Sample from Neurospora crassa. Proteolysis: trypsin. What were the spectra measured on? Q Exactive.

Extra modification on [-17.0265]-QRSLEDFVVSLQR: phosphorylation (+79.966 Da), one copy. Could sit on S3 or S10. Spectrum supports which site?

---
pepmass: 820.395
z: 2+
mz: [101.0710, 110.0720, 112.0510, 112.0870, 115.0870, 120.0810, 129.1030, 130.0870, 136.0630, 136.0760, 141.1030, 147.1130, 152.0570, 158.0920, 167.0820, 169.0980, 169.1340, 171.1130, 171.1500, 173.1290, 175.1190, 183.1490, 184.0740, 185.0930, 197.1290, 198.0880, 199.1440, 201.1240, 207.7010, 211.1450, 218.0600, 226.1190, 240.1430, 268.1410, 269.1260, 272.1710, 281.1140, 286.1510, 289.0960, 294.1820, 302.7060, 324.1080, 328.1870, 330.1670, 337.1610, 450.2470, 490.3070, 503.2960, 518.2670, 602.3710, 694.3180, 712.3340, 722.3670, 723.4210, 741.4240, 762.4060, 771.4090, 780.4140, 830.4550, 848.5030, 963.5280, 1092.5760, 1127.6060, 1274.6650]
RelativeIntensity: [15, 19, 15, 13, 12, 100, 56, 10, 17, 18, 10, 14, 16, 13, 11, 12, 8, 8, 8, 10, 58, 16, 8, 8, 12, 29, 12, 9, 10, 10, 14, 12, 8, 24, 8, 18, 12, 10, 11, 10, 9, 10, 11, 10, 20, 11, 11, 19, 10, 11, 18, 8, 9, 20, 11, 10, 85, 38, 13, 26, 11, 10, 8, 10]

With the modification on S3 there is a fit to y4 at 503.2960, y5 at 602.3710 and y7 at 848.5030; with it on S10 there is not. S3 is the modified position, so the peptide reads [-17.0265]-QRS[+79.9663]LEDFVVSLQR.

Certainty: 99%
Annotated peaks:
y1	175.1190
y4	503.2960
y5	602.3710
y7	848.5030
y8	963.5280
y9	1092.5760
b2	268.1410
y1-NH3	158.0920
y2-NH3	286.1510
y11-H3PO4	1274.6650
b3-H3PO4	337.1610
b4-H3PO4	450.2470
b6-H3PO4	694.3180
a2	240.1430
precursor-H3PO4++	771.4090
int(VV-CO)	171.1500
int(SL-CO)	173.1290
int(VV)	199.1440
int(SL)	201.1240
int(RS[+79.9663])	324.1080
imm. Q	101.0710
imm. R-NH3	112.0870
imm. F	120.0810